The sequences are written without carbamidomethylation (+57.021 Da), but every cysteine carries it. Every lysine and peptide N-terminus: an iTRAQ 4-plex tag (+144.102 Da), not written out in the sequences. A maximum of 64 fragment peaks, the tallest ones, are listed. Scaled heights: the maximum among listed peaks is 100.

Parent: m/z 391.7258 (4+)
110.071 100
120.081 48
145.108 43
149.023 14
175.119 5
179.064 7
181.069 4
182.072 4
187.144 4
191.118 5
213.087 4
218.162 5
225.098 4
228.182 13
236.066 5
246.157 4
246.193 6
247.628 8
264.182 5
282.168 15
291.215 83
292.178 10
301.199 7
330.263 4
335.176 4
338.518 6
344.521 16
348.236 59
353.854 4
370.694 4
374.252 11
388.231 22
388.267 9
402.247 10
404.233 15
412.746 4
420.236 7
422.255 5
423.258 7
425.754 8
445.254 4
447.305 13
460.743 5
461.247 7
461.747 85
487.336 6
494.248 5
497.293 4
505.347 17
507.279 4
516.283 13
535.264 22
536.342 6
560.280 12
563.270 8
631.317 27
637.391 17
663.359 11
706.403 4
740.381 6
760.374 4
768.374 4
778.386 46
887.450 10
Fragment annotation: y1 +K at 291.215; y3 +LT at 505.347; b1 +F at 292.178; b3 +AG at 420.236; b4 +D at 535.264; b5^2+ +K at 404.233; b6^2+ +D at 461.747; b7^3+ +H at 353.854; y2-H2O at 374.252; y3-H2O at 487.336; a1 at 264.182; internal-DK at 388.231; internal-GDK at 445.254; internal-GDKD at 560.280; imm(H) at 110.071; imm(F) at 120.081; intact tag at 145.108
Likeliest peptide: FAGDKDHLTK
Chance of being right: 99%
Molecular formula: C62[13C]9H114N17[15N]3O19 | Monoisotopic mass: 1562.8782 Da | Bonds covered: 7 of 9 | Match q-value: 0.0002 | Order taken from the database: A2-G3, L8-T9

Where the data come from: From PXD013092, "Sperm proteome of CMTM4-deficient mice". The material is from Mus musculus. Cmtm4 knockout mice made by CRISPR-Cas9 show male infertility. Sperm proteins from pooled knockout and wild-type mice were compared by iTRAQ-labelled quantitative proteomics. Sample conditions: material: sperm; itraq mix: Cmtm4 knockout and wild type. Enzyme used for proteolysis: trypsin. Acquisition instrument: Q Exactive.